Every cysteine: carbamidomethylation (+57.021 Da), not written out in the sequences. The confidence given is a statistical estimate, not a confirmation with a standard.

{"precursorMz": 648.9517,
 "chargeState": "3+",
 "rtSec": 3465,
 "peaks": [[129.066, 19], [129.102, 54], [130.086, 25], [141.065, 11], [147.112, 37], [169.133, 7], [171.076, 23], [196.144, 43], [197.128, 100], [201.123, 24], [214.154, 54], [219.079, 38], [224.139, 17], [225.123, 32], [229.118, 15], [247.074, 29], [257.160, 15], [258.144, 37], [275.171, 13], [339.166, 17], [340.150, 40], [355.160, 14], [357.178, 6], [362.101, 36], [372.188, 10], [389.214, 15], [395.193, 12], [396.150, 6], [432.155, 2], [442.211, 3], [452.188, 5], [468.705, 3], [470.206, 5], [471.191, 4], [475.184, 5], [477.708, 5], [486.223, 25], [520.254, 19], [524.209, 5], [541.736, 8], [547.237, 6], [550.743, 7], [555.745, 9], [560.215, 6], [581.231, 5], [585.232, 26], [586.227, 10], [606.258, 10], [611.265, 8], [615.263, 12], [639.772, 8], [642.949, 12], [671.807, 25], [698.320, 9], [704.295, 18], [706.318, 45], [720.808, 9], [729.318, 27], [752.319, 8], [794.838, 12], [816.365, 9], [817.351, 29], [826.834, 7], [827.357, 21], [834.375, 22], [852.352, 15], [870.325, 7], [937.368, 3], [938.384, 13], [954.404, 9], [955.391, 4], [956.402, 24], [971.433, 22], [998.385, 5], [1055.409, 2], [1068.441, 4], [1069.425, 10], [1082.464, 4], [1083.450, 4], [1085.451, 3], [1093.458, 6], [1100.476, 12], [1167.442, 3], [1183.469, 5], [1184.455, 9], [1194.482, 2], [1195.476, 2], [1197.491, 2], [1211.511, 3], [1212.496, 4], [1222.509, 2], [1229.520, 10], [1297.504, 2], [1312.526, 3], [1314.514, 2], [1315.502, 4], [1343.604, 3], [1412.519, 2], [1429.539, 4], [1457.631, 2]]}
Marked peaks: 147.112 y1+ | 275.171 y2+ | 389.214 y3+ | 520.254 y4+ | 706.318 y6+ | 834.375 y7+ | 971.433 y8+ | 486.223 y8++ | 1100.476 y9+ | 550.743 y9++ | 1229.520 y10+ | 615.263 y10++ | 671.807 y11++ | 1457.631 y12+ | 729.318 y12++ | 794.838 y13++ | 852.352 y14++ | 357.178 b3+ | 129.102 y1-H2O+ | 130.086 y1-NH3+ | 257.160 y2-H2O+ | 258.144 y2-NH3+ | 372.188 y3-NH3+ | 816.365 y7-H2O+ | 817.351 y7-NH3+ | 954.404 y8-NH3+ | 477.708 y8-NH3++ | 1082.464 y9-H2O+ | 1083.450 y9-NH3+ | 541.736 y9-H2O++ | 1211.511 y10-H2O+ | 1212.496 y10-NH3+ | 606.258 y10-H2O++ | 720.808 y12-NH3++ | 224.139 b2-H2O+ | 225.123 b2-NH3+ | 339.166 b3-H2O+ | 340.150 b3-NH3+ | 470.206 b4-H2O+ | 471.191 b4-NH3+ | 585.232 b5-H2O+ | 698.320 b6-H2O+ | 827.357 b7-H2O+ | 956.402 b8-H2O+ | 1093.458 b9-H2O+ | 547.237 b9-H2O++ | 1222.509 b10-NH3+ | 611.265 b10-H2O++ | 639.772 b11-H2O++ | 704.295 b12-H2O++ | 826.834 b14-H2O++ | 214.154 a2+ | 642.949 p-H2O+++ | 201.123 int(LD-CO) | 219.079 int(DM-CO) | 229.118 int(LD) | 247.074 int(DM) | 362.101 int(DMD) | 396.150 int(EEH) | 432.155 int(GEMN) | 452.188 int(EHQG) | 475.184 int(LDMD) | 524.209 int(EEHQ)
Sequences that fit: {"QLDMDLEEHQGEMNQK": "very strong"}
Molecular formula: C78H125N23O31S2 | Theoretical neutral mass: 1943.8353 Da | Precursor mass error: -1.1 ppm | Matched intensity: 74% | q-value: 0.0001 | Observed mass: 1943.833 Da | Stretches of unproven order: Q1-L2, G11-E12

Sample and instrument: Organisms in this study: Homo sapiens and Mus musculus. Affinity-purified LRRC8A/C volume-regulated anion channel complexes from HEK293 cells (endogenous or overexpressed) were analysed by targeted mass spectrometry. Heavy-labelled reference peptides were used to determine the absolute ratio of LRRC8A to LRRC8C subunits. Enzymatic digestion was performed using trypsin. Measurements were performed with Orbitrap Exploris 480 as the instrument.